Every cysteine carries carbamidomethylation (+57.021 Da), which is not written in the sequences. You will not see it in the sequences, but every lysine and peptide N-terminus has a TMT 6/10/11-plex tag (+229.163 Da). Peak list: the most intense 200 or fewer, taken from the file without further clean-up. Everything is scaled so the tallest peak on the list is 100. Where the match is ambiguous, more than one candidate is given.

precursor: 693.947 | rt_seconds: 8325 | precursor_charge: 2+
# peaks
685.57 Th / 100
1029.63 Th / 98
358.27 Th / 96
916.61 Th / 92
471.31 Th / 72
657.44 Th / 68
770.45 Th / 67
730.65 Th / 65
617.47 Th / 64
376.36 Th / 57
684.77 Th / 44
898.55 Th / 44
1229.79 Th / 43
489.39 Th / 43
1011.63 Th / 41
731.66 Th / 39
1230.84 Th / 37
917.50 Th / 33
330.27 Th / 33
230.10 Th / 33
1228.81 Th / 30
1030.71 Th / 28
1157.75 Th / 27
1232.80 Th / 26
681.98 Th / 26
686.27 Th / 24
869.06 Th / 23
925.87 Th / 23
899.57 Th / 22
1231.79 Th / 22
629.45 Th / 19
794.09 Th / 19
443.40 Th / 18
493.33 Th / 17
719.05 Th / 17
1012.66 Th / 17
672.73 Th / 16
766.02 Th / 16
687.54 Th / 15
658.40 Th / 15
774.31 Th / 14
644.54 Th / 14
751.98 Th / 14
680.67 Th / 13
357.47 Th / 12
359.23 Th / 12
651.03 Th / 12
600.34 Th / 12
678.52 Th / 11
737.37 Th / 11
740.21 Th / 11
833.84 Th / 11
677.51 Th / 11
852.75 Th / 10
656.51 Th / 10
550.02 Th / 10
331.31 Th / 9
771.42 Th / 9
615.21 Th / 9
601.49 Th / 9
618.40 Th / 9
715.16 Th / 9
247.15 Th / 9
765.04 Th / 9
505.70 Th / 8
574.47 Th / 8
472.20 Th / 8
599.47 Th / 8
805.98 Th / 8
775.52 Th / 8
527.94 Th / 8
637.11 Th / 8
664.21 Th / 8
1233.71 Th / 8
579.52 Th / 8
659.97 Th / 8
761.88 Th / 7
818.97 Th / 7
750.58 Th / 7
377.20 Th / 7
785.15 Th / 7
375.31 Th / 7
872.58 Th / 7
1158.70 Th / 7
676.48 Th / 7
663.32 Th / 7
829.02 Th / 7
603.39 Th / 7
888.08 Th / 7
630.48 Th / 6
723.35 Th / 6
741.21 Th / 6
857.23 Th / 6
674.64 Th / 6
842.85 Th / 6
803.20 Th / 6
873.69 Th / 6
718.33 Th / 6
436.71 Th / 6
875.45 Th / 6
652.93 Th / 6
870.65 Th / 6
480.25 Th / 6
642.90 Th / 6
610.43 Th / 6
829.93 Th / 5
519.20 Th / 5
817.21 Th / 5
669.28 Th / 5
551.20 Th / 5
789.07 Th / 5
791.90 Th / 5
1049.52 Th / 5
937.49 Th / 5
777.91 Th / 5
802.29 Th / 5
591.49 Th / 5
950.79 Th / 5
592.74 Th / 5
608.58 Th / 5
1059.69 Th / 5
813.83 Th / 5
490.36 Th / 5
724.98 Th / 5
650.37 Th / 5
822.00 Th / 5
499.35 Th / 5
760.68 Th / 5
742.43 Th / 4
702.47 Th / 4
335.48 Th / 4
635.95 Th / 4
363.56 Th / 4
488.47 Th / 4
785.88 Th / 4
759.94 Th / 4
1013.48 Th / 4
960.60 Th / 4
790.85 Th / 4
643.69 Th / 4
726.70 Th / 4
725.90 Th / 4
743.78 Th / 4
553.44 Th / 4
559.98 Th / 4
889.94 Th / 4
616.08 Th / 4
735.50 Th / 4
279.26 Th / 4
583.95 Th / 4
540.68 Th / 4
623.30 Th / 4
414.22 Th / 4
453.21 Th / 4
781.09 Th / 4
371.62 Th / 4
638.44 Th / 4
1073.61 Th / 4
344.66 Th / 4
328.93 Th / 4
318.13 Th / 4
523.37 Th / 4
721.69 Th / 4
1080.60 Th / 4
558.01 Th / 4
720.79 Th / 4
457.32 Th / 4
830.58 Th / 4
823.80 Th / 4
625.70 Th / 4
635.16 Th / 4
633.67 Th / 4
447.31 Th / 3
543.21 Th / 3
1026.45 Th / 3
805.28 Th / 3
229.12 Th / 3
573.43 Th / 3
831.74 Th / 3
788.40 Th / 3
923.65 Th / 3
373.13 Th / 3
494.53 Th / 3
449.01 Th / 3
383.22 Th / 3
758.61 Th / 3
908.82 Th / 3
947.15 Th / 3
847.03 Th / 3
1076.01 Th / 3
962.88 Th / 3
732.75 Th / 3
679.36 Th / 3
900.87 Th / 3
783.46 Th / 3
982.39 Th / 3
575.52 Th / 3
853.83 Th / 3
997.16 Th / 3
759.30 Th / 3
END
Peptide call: QLWLQLK
Estimated probability: 99%
Other contenders: nothing close
Molecular formula: C61[13C]8H113N13[15N]2O14
Theoretical neutral mass: 1385.8801 Da
Explained intensity: 43%
Bonds covered: 6 of 6
Protein: EF-hand calcium-binding domain-containing protein 4B (CRACR2A, Q9BSW2)
Neutral mass: 1385.879 Da
Peaks accounted for: 330.27 (a1), 358.27 (b1), 376.36 (y1), 377.20 (y1 iso1), 443.40 (a2), 471.31 (b2), 472.20 (b2 iso1), 489.39 (y2), 490.36 (y2 iso1), 599.47 (y3-H2O), 617.47 (y3), 618.40 (y3 iso1), 629.45 (a3), 657.44 (b3), 658.40 (b3 iso1), 684.77 (precursor-H2O++), 730.65 (y4), 731.66 (y4 iso1), 770.45 (b4), 771.42 (b4 iso1), 898.55 (b5), 916.61 (y5), 917.50 (y5 iso1), 1011.63 (b6), 1029.63 (y6), 1030.71 (y6 iso1)

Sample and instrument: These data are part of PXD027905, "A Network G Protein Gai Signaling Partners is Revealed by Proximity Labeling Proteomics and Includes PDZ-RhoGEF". Source organism: Homo sapiens. Digestion was done with trypsin. Measured on Orbitrap Fusion (CID). The fragment scans are low resolution (about ±0.5 m/z).